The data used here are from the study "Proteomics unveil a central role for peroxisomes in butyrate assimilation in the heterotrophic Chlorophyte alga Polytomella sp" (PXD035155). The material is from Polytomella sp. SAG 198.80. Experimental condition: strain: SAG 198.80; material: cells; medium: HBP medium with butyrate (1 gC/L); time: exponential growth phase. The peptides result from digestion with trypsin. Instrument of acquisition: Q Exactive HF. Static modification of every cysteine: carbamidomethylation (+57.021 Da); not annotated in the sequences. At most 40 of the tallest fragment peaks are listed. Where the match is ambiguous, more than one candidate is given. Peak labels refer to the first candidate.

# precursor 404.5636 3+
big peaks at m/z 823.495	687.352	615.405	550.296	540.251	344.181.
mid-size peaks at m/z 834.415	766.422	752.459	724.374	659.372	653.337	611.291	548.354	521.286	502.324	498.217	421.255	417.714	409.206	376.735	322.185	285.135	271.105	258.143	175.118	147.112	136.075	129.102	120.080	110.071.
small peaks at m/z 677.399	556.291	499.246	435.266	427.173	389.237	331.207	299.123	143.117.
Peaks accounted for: {"y1 +K": 147.112, "y3 +LE": 389.237, "y4 +L": 502.324, "y5 +L": 615.405, "y6 +H": 752.459, "y6(2+)": 376.735, "y7 +A": 823.495, "y9(2+) +SM": 521.286, "b3 +VAS": 258.143, "y1-H2O": 129.102, "a2": 143.117, "internal AHL": 322.185, "internal SMAH": 427.173, "internal AHLL": 435.266, "H immonium": 110.071}
Top candidate: VASMAHLLLEK
Conf.: 0.99
Mods: none | Formula: C54H94N14O15S | Precursor mass error: -4.5 ppm | Share of listed intensity explained: 34% | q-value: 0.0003 | Source protein: Peptidase M41 domain-containing protein (PPAR00522_LOCUS12545, A0A7S0V0W5) | Position in protein: 21-31